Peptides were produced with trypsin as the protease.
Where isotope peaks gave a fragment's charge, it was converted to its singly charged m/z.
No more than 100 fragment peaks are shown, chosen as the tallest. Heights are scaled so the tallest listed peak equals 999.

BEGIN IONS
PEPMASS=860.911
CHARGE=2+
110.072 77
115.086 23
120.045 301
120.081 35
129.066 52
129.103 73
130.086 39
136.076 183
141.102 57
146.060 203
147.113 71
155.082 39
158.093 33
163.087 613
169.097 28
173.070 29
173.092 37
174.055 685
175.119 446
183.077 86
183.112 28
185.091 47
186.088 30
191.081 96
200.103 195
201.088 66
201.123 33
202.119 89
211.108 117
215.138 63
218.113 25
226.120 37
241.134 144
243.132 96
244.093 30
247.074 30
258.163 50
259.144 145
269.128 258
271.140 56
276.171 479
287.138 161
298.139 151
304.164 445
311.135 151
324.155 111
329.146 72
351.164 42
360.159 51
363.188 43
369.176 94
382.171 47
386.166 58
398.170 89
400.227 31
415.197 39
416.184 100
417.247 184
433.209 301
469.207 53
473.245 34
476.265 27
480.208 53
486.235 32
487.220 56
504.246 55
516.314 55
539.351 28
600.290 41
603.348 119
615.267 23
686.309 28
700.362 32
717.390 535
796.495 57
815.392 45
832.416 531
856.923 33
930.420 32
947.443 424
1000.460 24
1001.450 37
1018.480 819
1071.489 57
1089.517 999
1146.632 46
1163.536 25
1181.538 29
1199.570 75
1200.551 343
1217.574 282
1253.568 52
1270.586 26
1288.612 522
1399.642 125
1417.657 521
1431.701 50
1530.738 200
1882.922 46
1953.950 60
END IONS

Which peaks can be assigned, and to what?
175.12 [y1+ +R], 417.25 [y3+ +LE], 516.31 [y4+ +V], 603.35 [y5+ +S], 717.39 [y6+ +N], 832.42 [y7+ +D], 947.44 [y8+ +D], 1018.48 [y9+ +A], 1089.52 [y10+ +A], 1217.57 [y11+ +Q], 1288.61 [y12+ +A], 1530.74 [y14+ +LE], 304.16 [b2+ +W(kyn)L], 433.21 [b3+ +E], 504.25 [b4+ +A], 1417.66 [b13+], 158.09 [y1-NH3+], 287.14 [y2-NH3+], 700.36 [y6-NH3+], 815.39 [y7-NH3+], 930.42 [y8-NH3+], 1000.46 [y9-H2O+], 1001.45 [y9-NH3+], 1199.57 [y11-H2O+], 1200.55 [y11-NH3+], 600.29 [y11-H2O++], 415.20 [b3-H2O+], 486.24 [b4-H2O+], 686.31 [b6-NH3+], 1399.64 [b13-H2O+], 163.09 [a1+], 276.17 [a2+], 173.09 [internal-EA-CO], 183.08 [internal-EA-H2O], 200.10 [internal-AQ], 201.09 [internal-EA], 215.14 [internal-LE-CO], 243.13 [internal-LE], 271.14 [internal-AQA], 311.14 [internal-EAQ-H2O], 329.15 [internal-EAQ], 386.17 [internal-QAAD]

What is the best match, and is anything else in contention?
W(kyn)LEAQAADDNSVLER (0.90)